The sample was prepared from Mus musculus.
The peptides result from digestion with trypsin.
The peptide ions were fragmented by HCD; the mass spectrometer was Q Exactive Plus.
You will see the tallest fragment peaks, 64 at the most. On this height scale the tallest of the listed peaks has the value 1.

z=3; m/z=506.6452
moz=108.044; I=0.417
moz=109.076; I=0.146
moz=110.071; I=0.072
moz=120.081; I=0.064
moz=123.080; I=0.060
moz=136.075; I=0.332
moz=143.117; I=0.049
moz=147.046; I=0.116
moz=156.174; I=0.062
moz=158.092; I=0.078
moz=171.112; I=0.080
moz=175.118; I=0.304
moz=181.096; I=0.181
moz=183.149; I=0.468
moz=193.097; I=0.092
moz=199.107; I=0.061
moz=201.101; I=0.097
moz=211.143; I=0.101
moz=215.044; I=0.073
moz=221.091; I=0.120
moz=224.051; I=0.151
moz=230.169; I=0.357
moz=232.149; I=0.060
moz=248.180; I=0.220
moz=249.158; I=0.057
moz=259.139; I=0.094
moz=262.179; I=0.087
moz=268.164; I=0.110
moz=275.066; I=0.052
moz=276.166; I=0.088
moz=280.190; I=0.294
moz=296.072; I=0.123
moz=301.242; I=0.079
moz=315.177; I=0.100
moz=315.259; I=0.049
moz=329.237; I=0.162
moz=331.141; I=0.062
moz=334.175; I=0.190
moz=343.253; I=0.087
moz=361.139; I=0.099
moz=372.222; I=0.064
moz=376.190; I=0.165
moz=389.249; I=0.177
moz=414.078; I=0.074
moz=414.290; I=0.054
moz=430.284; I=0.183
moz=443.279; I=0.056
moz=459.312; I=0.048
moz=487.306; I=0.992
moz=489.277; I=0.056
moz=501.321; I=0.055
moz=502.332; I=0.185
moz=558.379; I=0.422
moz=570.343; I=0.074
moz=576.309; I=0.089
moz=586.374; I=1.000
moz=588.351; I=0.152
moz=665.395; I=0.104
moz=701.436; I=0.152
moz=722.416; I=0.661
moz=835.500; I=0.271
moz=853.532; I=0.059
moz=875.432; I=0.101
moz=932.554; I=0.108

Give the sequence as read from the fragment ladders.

The uncharged mass of the precursor at m/z 506.6452 (3+) is 1516.914 Da.

From the C-terminus, the y series, with water plus one proton (19.018) as its origin:
y1 175.118: +156.100 = R
y2 276.166: +101.048 = T
y3 389.249: +113.083 = L/I
y4 502.332: +113.083 = L/I
y5 665.395: +163.063 = Y
y6 722.416: +57.021 = G
y7 835.500: +113.084 = L/I
y8 932.554: +97.054 = P
Whole peptide (MH+) minus the last y ion: 585.37 = an unresolved gap

b ladder as read from the N-terminus, with a proton (1.007) as the base:
b1 329.237: +328.230 = V with the terminal +229.16
b2 430.284: +101.047 = T
b3 487.306: +57.022 = G
b4 586.374: +99.068 = V
b 853.532: +267.158 = an unresolved gap

Sequence matched: [TMT6plex]-VTGVPLGYLLTR (theoretical mass 1516.918 Da). The ladders do not distinguish L from I.

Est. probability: 99%
Peaks accounted for: 136.075 [immonium Y], 143.117 [int. LG-CO], 158.092 [y1-NH3], 171.112 [int. LG], 175.118 [y1], 183.149 [int. PL-CO], 193.097 [int. GY-CO], 211.143 [int. PL], 221.091 [int. GY], 230.169 [intact tag], 259.139 [y2-NH3], 268.164 [int. PLG], 276.166 [y2], 301.242 [a1], 329.237 [b1], 334.175 [int. LGY], 372.222 [y3-NH3], 389.249 [y3], 430.284 [b2], 459.312 [a3], 487.306 [b3], 502.332 [y4], 558.379 [a4], 586.374 [b4], 665.395 [y5], 722.416 [y6], 835.500 [y7], 853.532 [b7], 932.554 [y8]